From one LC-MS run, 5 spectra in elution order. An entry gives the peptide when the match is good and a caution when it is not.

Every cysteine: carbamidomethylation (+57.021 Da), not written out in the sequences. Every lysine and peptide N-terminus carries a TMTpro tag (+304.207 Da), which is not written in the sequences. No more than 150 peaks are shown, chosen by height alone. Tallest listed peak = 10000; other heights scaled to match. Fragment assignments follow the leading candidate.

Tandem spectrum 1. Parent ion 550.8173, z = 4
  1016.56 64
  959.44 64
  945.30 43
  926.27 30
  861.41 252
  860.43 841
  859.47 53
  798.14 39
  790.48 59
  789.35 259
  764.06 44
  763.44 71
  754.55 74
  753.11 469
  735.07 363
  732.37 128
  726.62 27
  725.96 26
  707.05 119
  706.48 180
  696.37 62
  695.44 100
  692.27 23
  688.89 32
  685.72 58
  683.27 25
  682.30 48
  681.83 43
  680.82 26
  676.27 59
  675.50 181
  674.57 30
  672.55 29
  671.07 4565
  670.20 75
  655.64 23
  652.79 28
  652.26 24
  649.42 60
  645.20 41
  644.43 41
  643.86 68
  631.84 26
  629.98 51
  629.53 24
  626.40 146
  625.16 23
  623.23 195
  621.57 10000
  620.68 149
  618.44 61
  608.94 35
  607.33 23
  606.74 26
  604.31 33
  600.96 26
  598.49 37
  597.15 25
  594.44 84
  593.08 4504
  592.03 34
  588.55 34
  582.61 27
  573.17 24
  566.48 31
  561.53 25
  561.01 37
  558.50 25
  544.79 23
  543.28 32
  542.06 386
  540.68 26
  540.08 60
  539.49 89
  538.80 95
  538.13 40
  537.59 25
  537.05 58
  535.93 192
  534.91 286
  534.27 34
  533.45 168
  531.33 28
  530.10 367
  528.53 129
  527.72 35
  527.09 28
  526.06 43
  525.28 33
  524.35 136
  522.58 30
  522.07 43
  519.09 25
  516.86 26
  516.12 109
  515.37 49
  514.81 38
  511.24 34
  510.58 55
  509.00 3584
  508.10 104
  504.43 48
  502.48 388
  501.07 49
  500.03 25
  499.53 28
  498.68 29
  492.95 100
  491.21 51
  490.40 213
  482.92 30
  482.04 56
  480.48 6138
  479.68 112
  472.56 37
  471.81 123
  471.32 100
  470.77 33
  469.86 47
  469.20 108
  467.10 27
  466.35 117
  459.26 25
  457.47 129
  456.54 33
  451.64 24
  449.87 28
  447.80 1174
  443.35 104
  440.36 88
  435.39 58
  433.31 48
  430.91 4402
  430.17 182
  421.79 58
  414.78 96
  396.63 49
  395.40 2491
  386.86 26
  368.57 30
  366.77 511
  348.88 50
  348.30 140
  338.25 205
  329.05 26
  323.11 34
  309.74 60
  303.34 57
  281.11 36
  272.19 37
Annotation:
mz,ion
593.08,y8^2
671.07,y10^2
447.80,y10^3
735.07,y12^2
490.40,y12^3
338.25,b6^2
366.77,b7^2
789.35,b8
395.40,b8^2
860.43,b9
430.91,b9^2
480.48,b10^2
509.00,b11^2
621.57,y9^2 or b13^2
790.48,b8 isotope
861.41,b9 isotope
Proposed peptides:
1) AGAGGGGGAVGPQPSAKPR (fairly high, 90%)
Elemental formula: C82[13C]14H160N26[15N]4O28; Explained intensity: 81%; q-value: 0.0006; Measured neutral mass: 2199.240 Da

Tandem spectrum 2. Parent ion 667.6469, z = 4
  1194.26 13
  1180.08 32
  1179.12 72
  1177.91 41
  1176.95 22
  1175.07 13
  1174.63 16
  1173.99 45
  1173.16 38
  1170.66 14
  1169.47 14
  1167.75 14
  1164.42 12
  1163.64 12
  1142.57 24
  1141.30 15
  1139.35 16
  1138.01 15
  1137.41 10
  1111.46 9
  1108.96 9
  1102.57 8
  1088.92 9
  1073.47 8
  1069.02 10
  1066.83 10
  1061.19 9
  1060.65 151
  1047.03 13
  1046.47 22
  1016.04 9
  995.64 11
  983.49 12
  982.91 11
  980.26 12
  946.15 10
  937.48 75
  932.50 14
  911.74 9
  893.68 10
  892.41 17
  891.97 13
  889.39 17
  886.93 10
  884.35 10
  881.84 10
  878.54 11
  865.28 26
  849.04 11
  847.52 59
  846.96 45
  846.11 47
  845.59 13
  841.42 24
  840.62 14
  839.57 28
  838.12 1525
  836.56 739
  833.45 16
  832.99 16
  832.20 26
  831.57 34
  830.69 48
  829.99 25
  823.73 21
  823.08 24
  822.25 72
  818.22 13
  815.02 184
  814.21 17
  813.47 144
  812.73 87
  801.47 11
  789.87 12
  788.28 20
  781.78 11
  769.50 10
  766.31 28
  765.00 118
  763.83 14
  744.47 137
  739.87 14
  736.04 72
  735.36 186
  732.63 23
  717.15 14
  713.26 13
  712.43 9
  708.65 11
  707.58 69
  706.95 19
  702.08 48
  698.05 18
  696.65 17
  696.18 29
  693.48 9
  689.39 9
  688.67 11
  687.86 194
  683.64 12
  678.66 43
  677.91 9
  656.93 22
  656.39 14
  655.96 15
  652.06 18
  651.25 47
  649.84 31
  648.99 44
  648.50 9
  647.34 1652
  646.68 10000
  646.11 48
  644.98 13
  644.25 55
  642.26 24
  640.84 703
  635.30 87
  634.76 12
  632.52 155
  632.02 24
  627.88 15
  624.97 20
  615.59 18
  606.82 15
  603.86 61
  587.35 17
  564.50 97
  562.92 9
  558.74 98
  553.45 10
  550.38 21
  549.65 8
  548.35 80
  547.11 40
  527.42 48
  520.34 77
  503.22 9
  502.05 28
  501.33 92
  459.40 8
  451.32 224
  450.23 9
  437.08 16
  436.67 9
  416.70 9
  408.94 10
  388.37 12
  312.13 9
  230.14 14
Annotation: none
Proposed peptides: none found
Measured neutral mass: 2666.558 Da

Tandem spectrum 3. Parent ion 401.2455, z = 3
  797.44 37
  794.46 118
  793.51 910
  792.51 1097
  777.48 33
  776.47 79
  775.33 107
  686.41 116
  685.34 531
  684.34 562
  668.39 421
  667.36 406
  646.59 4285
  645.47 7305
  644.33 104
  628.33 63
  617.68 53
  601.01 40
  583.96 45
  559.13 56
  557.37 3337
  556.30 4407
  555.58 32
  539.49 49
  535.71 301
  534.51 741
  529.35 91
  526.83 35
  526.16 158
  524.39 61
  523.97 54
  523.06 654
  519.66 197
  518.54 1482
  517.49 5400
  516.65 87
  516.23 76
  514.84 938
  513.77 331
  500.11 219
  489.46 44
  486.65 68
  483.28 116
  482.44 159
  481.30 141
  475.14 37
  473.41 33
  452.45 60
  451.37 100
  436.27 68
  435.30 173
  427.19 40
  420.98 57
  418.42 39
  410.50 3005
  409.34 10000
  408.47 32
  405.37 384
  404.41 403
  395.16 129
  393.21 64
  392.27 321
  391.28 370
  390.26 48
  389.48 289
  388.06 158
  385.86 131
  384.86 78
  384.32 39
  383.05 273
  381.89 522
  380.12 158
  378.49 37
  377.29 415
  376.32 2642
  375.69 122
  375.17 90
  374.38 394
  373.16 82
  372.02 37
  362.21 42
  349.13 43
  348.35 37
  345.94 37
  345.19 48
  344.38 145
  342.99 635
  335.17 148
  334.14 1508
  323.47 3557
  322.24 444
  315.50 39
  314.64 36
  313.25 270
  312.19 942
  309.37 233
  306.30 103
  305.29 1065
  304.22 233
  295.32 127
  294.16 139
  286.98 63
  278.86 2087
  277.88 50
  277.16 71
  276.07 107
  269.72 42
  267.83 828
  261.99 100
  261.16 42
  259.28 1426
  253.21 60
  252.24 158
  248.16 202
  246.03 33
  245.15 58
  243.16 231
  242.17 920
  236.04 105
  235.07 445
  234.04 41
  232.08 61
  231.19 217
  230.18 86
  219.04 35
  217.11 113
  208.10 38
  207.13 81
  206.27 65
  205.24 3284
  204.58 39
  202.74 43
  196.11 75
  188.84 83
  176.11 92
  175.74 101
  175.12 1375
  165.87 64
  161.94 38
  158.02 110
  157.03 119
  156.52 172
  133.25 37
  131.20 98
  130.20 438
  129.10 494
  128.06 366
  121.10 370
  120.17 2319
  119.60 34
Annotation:
mz,ion
175.12,y1
312.19,y2
409.34,y3
205.24,y3^2
556.30,y4
278.86,y4^2
684.34,y5
404.41,b1
517.49,b2
259.28,b2^2
645.47,b3
323.47,b3^2
792.51,b4
513.77,b6^2
667.36,y5-NH3
376.32,a1
334.14,y5-NH3^2 or y5-H2O^2
120.17,immonium F
410.50,y3 isotope
518.54,b2 isotope
Proposed peptides:
1) VLQFPHR picked at isotope +1 (high, 99%)
Elemental formula: C50[13C]7H90N14[15N]2O12; Explained intensity: 64%; Measured neutral mass: 1200.715 Da (M+1 peak)

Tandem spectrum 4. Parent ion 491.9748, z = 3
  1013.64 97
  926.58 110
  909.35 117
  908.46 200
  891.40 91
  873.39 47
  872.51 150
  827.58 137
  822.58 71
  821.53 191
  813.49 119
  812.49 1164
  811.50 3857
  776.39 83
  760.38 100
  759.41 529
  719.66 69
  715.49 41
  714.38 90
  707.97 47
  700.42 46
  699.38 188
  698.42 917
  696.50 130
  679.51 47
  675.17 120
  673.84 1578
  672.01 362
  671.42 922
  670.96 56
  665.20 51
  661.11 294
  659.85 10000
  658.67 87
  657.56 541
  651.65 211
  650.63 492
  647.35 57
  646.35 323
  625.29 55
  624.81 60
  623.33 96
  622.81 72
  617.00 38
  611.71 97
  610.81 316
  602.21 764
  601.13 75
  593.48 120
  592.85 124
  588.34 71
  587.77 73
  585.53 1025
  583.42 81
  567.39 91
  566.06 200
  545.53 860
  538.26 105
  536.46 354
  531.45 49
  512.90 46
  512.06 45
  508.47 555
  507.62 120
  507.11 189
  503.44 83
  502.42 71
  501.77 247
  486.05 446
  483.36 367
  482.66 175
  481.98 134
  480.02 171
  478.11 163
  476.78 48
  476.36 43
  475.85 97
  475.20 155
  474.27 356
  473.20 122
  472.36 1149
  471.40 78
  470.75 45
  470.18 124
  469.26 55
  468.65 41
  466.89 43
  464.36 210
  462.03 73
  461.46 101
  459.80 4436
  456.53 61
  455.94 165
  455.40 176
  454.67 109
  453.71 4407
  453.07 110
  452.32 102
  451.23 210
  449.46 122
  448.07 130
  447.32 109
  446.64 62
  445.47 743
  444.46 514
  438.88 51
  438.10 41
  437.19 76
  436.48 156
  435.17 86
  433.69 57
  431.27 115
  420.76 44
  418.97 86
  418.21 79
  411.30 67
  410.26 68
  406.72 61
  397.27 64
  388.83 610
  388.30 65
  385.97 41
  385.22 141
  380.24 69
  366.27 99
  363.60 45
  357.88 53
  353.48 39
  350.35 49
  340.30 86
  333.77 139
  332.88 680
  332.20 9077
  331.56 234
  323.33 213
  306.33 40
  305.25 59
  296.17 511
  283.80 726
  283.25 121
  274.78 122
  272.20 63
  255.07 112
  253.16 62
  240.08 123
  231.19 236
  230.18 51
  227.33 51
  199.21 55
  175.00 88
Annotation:
mz,ion
472.36,y4
585.53,y5
698.42,y6
811.50,y7
231.19,b1^2
332.20,b3^2
388.83,b4^2
445.47,b5^2
501.77,b6^2
545.53,b7^2
602.21,b8^2
453.71,b9^3
646.35,b3-NH3
759.41,b4-NH3
536.46,b7-H2O^2
671.42,b9-NH3^2 or b9-H2O^2
486.05,parent-H2O^3
473.20,y4 isotope
647.35,b3-NH3 isotope
699.38,y6 isotope
760.38,b4-NH3 isotope
812.49,y7 isotope
Proposed peptides:
1) RSDILLSLRP (high, 99%)
Elemental formula: C59[13C]7H117N17[15N]2O18; Explained intensity: 46%; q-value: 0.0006; Measured neutral mass: 1472.903 Da

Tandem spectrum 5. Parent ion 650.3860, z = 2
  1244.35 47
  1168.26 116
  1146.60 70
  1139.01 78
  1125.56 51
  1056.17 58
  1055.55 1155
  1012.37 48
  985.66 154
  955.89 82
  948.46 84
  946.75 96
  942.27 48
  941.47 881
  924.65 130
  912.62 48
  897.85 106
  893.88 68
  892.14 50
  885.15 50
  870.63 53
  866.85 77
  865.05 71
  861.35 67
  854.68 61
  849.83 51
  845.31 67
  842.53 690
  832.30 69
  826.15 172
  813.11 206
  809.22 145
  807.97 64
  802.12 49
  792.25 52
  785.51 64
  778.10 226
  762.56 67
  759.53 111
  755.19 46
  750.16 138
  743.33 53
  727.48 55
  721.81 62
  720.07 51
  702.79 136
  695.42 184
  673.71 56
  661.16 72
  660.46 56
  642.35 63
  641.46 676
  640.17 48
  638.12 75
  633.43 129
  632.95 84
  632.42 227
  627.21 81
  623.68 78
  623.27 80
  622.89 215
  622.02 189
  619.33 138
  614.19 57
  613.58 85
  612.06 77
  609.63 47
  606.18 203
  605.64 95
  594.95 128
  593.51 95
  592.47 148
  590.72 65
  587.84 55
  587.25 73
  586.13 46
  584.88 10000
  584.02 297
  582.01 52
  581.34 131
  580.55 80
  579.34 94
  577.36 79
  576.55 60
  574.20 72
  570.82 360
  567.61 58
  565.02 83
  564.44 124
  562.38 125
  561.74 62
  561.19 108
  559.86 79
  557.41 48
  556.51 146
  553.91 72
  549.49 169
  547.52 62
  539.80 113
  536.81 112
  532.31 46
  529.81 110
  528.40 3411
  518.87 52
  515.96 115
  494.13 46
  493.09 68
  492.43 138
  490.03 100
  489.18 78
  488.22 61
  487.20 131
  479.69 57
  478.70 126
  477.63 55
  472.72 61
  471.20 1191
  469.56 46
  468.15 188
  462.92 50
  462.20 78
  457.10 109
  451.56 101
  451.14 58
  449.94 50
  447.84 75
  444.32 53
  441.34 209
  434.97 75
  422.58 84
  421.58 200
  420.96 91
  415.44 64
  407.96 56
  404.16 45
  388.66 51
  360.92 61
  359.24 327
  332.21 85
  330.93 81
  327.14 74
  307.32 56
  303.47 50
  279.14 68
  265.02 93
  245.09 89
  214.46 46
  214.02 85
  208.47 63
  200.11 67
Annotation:
mz,ion
359.24,y3
842.53,b4
941.47,b5
1055.55,b6
441.34,y4-NH3
641.46,parent-H2O^2
Proposed peptides:
1) YLNFVNLI (fairly high, 90%)
Elemental formula: C57[13C]7H99N11[15N]2O15; Explained intensity: 13%; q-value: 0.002; Measured neutral mass: 1298.757 Da

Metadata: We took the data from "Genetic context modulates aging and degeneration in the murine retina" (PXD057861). The analysed material came from Mus musculus. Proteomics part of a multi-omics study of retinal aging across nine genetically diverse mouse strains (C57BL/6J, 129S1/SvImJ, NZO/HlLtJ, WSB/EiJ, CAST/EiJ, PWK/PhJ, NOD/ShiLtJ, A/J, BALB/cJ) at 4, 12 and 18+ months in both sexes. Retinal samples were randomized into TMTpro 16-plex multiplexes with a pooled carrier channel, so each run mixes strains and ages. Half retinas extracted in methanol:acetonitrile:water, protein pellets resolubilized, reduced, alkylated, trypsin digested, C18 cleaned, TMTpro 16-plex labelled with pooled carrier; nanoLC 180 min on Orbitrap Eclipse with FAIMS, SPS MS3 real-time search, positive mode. Digest: trypsin. The peptide ions were fragmented by CID; the mass spectrometer was Orbitrap Eclipse. Fragment masses are of low resolution, good to about 0.5 m/z.